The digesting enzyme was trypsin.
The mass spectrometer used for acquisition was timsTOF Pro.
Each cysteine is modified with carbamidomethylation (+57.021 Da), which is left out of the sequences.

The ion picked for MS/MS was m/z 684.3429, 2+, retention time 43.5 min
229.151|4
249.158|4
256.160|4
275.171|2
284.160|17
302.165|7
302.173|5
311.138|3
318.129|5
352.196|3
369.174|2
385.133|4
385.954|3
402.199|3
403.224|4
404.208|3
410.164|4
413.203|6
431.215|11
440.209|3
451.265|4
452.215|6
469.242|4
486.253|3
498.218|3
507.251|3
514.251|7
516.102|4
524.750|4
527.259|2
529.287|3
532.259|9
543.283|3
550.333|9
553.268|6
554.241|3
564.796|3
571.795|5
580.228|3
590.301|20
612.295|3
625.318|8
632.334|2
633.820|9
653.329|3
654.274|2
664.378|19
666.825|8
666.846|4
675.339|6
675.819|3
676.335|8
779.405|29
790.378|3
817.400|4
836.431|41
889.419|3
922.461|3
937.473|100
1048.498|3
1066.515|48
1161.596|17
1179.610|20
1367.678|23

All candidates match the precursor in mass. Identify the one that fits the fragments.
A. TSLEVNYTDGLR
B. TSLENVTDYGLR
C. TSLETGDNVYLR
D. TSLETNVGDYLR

The answer is C.

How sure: almost certain, 99%
Identified fragments: 451.265 [y3], 550.333 [y4], 664.378 [y5], 779.405 [y6], 836.431 [y7], 937.473 [y8], 469.242 [y8++], 1066.515 [y9], 1179.610 [y10], 590.301 [y10++], 633.820 [y11++], 302.173 [b3], 431.215 [b4], 532.259 [b5], 1048.498 [y9-H2O], 524.750 [y9-H2O++], 1161.596 [y10-H2O], 625.318 [y11-NH3++], 284.160 [b3-H2O], 413.203 [b4-H2O], 514.251 [b5-H2O], 675.339 [prec-H2O++], 675.819 [prec-NH3++], 1367.678 [prec]